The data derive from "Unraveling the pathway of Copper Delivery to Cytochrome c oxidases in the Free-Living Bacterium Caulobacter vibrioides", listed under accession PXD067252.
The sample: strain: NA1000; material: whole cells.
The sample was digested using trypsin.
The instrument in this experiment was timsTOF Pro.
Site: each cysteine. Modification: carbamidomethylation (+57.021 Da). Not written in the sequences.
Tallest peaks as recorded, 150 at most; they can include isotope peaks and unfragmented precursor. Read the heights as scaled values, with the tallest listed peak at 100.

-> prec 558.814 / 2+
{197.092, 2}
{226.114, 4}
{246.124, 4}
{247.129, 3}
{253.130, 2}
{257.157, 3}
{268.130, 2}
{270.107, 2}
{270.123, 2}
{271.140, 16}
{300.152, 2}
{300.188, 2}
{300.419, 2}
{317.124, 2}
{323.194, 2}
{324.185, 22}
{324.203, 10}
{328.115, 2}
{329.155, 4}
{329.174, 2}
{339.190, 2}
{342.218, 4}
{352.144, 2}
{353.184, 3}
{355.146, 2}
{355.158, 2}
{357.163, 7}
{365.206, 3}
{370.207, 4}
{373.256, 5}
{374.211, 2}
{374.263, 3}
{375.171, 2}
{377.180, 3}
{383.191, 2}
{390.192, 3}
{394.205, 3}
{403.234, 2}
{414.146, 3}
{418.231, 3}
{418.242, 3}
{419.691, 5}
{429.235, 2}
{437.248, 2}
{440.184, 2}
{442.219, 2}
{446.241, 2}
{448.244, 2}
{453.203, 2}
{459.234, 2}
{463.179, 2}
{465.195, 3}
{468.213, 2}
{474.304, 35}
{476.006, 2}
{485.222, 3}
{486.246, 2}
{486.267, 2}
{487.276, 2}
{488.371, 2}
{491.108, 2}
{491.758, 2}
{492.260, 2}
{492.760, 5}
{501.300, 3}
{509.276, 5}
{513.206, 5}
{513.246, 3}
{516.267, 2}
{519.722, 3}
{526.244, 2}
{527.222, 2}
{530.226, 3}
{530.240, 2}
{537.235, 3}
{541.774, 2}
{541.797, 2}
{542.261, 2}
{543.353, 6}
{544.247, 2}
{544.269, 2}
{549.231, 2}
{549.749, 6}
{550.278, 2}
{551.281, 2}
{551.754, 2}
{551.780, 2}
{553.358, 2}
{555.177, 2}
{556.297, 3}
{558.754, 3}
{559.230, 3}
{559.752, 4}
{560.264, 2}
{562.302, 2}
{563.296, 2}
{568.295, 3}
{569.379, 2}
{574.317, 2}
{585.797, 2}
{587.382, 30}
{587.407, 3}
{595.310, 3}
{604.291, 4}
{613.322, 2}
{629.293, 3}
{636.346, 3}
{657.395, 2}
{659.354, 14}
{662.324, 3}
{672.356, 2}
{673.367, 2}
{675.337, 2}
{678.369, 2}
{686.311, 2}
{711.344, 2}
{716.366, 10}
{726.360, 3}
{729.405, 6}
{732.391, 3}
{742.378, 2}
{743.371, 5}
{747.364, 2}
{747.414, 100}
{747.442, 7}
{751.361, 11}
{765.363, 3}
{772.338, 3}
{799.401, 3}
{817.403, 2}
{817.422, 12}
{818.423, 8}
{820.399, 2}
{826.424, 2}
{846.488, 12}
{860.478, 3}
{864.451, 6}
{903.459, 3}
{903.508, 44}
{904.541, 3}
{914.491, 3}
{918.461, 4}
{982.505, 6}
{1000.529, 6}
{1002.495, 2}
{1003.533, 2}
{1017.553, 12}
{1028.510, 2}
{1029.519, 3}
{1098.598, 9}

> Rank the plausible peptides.
VNGVCLTVVR (0.99)

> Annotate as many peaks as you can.
197.092 -> b2-NH3, 253.130 -> b3-H2O, 257.157 -> y2-NH3, 271.140 -> b3, 353.184 -> b4-NH3, 365.206 -> y6-H2O^2+, 370.207 -> b4, 373.256 -> y3, 374.211 -> y6^2+, 375.171 -> internal CLT, 474.304 -> y4, 509.276 -> y9^2+, 513.206 -> b5-NH3, 530.240 -> b5, 569.379 -> y5-H2O, 587.382 -> y5, 726.360 -> b7-H2O, 729.405 -> y6-H2O, 747.414 -> y6, 826.424 -> b8-NH3, 846.488 -> y7, 903.508 -> y8, 1000.529 -> y9-NH3, 1017.553 -> y9

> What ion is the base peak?
Ion y6 is the peak at m/z 747.414: the last 6 residues (CLTVVR), charge 1+.

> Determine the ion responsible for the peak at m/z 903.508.
At m/z 903.508: y8, corresponding to the last 8 residues (GVCLTVVR), charge 1+.

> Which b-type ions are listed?
b3, b4 and b5.